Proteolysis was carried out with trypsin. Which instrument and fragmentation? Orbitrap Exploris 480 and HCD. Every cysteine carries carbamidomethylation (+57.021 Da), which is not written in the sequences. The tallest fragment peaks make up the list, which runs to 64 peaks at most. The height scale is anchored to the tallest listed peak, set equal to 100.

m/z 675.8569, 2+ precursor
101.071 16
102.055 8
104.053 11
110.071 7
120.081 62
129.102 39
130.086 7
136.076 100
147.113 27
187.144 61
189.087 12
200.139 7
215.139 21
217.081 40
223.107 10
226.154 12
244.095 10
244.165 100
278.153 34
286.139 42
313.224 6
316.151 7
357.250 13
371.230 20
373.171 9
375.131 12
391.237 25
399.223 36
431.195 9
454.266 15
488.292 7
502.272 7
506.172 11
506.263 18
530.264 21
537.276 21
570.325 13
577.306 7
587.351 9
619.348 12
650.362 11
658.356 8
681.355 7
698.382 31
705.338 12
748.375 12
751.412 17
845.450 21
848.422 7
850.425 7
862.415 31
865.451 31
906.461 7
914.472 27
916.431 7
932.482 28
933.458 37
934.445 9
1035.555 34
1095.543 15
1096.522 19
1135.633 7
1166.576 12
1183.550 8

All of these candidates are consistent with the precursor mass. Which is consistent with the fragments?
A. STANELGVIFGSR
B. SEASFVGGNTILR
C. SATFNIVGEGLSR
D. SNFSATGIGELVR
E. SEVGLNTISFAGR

Answer: E
Matching b and y ions: 1 for A, 1 for B, 0 for C, 0 for D and 8 for E.

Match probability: 99%
Explained peaks: 102.055 E immonium, 120.081 F immonium, 189.087 a2, 217.081 b2, 316.151 b3, 373.171 b4, 537.276 y5, 650.362 y6, 751.412 y7, 848.422 y8-NH3, 865.451 y8, 1035.555 y10
Looks chimeric with: KALQEQFSYANEMMIPK/3 at m/z 676.67, with 147.113 y1, 200.139 b2, 244.165 y2, 313.224 b3, 357.250 y3, 488.292 y4, 570.325 b5, 698.382 b6, 748.375 y6, 845.450 b7, 862.415 y7, 932.482 b8, 933.458 y8, 1095.543 b9, 1096.522 y9, 1166.576 b10, 1183.550 y10